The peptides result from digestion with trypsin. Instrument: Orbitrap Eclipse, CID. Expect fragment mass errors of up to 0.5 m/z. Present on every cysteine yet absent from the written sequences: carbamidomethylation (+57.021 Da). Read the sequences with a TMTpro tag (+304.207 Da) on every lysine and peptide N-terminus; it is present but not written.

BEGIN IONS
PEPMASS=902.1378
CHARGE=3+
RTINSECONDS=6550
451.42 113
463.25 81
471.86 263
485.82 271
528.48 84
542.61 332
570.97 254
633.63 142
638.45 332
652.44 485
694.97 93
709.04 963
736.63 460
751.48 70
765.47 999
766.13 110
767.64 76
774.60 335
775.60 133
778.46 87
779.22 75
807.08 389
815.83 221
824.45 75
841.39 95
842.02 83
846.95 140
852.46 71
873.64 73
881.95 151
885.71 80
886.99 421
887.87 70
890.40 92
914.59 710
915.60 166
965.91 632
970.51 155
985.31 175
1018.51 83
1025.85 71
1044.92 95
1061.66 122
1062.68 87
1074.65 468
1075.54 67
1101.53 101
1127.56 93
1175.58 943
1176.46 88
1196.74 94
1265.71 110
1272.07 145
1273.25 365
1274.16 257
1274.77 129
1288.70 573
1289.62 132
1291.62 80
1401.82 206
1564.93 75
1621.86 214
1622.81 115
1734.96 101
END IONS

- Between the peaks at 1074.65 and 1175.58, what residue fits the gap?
  A gap of 100.93 fits threonine (T), residue mass 101.05.

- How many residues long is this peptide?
  It has 21 residues.

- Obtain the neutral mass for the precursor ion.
  2703.392 Da, from (m/z − 1.00728) × 3.

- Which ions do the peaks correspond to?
  914.59: y9, 1074.65: y10, 1175.58: y11, 1288.70: y12, 1401.82: y13, 1564.93: y14, 1621.86: y15, 1734.96: y16, 985.31: y18(2+), 970.51: b5, 485.82: b5(2+), 542.61: b6(2+), 570.97: b7(2+), 652.44: b8(2+), 709.04: b9(2+), 765.47: b10(2+), 815.83: b11(2+), 1044.92: b15(2+), 1101.53: b16(2+), 1265.71: b20(2+), 807.08: b11-H2O(2+), 886.99: b12-H2O(2+), 915.60: y9 isotope, 1075.54: y10 isotope, 1176.46: y11 isotope, 1289.62: y12 isotope, 1622.81: y15 isotope

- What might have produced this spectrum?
  MWNPHLGYILTCPSNLGTGLR
Confidence: 99%

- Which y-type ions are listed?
  y9, y10, y11, y12, y13, y14, y15, y16 and y18.

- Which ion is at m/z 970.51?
  Peak at m/z 970.51, assigned b5: the first 5 residues (MWNPH), charge 1+.

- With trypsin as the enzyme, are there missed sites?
  No, none.

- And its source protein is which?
  Creatine kinase B-type (Ckb, Q04447), residues 272 to 292.